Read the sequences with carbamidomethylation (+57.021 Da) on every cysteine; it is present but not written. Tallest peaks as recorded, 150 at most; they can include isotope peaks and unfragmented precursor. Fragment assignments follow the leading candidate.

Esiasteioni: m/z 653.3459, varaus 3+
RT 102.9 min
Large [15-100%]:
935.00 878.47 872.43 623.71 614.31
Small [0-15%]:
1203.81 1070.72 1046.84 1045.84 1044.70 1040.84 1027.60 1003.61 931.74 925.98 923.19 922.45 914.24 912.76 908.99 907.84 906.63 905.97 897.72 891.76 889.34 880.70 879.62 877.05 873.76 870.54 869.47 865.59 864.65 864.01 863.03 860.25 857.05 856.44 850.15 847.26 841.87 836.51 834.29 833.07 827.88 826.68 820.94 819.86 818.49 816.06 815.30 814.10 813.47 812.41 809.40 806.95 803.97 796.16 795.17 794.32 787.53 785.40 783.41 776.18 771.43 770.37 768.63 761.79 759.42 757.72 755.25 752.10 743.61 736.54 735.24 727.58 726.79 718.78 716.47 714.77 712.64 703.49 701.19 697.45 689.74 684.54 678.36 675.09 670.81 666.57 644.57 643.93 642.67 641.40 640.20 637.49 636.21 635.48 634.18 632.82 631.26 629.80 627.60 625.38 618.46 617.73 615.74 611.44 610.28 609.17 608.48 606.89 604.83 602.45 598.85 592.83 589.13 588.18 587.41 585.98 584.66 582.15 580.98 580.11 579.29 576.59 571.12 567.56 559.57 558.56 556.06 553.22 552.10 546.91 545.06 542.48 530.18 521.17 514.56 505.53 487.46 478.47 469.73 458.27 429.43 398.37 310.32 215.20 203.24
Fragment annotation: 878.47 b_14(2+); 872.43 y_14(2+); 935.00 b_15(2+); 623.71 b_15(3+); 585.98 b_14(3+); 869.47 b_14-H2O(2+); 785.40 b_13(2+); 816.06 y_13(2+); 923.19 y_15(2+); 787.53 y_12(2+)
Rank 1: ITLGFK(+8)EDQYK(+8)ETWLA (99%)
Modified residues: a heavy SILAC label on K6 and a heavy SILAC label on K11
Formula: C79[13C]12H136N16[15N]4O27
Mass error: -0.5 ppm
Intensity explained: 40%
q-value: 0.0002
From protein: Uncharacterized protein (NWMN_0775, A0A0H3KF92)
Location: 103-118
Species: Staphylococcus aureus
Order not fixed by the main ion series: F5-T13

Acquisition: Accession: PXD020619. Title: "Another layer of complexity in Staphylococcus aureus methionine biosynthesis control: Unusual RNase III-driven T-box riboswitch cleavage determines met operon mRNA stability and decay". The origin of the sample is Staphylococcus aureus subsp. aureus str. Newman. Cleavage enzyme: trypsin. Ions fragmented via CID. The fragment scans are low resolution (about ±0.5 m/z).